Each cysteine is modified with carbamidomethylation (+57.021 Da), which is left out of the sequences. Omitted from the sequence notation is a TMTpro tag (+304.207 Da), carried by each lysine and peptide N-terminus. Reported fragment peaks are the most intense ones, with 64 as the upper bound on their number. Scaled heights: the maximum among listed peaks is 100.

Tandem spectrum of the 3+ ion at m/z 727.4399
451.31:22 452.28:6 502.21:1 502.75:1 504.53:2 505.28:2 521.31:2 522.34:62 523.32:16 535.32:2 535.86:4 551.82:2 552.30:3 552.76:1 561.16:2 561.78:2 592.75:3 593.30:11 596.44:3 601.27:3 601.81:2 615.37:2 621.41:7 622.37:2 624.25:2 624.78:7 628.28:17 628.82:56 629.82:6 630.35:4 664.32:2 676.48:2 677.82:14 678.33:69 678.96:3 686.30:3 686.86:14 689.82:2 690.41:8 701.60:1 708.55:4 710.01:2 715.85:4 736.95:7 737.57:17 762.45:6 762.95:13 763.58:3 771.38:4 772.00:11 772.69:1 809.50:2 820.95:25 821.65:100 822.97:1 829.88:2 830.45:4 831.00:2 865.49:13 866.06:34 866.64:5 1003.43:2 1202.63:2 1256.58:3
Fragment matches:
451.31 y1 +K
522.34 y2 +A
621.41 y3 +V
708.55 y4 +S
809.50 y5 +T
686.86 b10(2+)
736.95 b11(2+) +T
865.49 b14(2+) +SVA
690.41 y4-H2O
820.95 b13-H2O(2+)
677.82 b10-H2O(2+) or b10-NH3(2+)
452.28 y1 iso1
523.32 y2 iso1
622.37 y3 iso1
Rank 1: VEEVLEVVGLTSVAK (good)
PTMs: only the fixed ones
Calculated mass: 2179.2961 Da
Cleavages seen: 5 of 14
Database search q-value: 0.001
Protein match: Putative ABC transporter ATP-binding protein (KY5_0647, A0A291Q2E5)
Residues: 108-122
Organism: Streptomyces formicae
Neutral mass: 2179.298 Da
Order not fixed by the main ion series: V1-L10

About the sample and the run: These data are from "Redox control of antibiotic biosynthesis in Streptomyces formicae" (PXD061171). Sample organism: Streptomyces formicae. Sample conditions: material: whole-cell biomass; medium: SFM agar; time: 5 days growth. Digestion protease: trypsin. Spectra from Orbitrap Eclipse, fragmentation method CID. Low-resolution MS/MS; allow 0.5 m/z on fragment masses.